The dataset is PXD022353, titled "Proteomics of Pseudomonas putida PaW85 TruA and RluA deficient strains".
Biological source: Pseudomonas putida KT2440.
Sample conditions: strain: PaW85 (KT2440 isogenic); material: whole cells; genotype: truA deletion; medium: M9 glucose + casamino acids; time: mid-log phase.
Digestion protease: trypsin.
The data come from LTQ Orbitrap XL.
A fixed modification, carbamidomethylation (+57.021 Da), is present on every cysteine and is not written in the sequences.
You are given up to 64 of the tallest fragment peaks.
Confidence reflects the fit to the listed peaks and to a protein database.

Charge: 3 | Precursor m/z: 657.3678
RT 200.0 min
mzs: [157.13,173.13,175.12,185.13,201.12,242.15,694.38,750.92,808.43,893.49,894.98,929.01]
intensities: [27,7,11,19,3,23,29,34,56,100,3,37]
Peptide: LAGLDLSVARPFVPMVER, 90%
Mods: none
Elemental formula: C89H148N24O24S
Explained intensity: 99%
Cleavages seen: 7 of 17
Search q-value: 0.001
Organism: Pseudomonas putida
Precursor neutral mass: 1969.082 Da
Order taken from the database: S7-E17
Interpreted peaks: a2+ at 157.13 | int LS-CO at 173.13 | y1+ at 175.12 | b2+ at 185.13 | int LS at 201.12 | b3+ at 242.15 | y12++ at 694.38 | y13++ at 750.92 | y14++ at 808.43 | y16++ at 893.49 | y17++ at 929.01